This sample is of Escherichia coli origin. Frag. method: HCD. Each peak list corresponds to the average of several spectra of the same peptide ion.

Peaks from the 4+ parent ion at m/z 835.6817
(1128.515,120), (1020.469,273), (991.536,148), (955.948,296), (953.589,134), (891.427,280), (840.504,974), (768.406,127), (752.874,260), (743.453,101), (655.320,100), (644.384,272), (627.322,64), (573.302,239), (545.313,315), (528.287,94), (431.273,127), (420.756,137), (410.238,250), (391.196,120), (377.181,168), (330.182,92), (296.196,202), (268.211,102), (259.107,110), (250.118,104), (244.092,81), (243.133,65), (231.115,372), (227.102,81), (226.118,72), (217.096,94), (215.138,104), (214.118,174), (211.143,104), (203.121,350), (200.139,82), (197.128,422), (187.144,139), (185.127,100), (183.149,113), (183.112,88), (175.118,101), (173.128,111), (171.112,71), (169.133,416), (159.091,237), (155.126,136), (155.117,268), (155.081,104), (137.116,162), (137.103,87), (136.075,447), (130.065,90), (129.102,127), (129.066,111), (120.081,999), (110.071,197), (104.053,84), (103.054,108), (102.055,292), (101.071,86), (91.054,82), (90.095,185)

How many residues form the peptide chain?
Residue count: 29.

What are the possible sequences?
{"VMVTSHLGR[Label:13C(6)15N(4)]PTEGEYNEEFSLLPVVNYLK[Label:13C(6)15N(2)]": "very high, 99%"}

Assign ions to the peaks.
120.08 (imm. F), 840.50 (y7), 136.08 (imm. Y), 197.13 (internal-PV), 169.13 (internal-PV-28), 231.12 (b2), 203.12 (a2), 545.31 (y4), 955.95 (b17^2), 102.06 (imm. E), 891.43 (b16^2), 1020.47 (b18^2), 644.38 (y5), 752.87 (b14^2), 410.24 (internal-PVVN), 573.30 (internal-PVVNY), 296.20 (internal-PVV), 110.07 (imm. H), 214.12 (internal-VN), 377.18 (internal-VNY), 137.12 (y1-18), 991.54 (b9), 420.76 (y7^2), 155.13 (y1), 953.59 (y8), 431.27 (y3), 768.41 (b7), 1128.52 (b20-18^2), 391.20 (internal-NYL), 183.15 (internal-LP-28), 211.14 (internal-LP), 268.21 (y2), 743.45 (y6), 655.32 (b6), 528.29 (y4-17), 330.18 (b3), 104.05 (imm. M), 244.09 (internal-NE), 171.11 (internal-LG), 627.32 (a6)

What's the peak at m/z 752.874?
The identity of the m/z 752.874 peak is b14^2: the first 14 residues (VMVTSHLGRPTEGE), charge 2+.

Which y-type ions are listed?
y1, y2, y3, y4, y5, y6, y7 and y8.

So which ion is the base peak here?
What appears at m/z 120.081 is imm. F, namely the immonium ion of phenylalanine.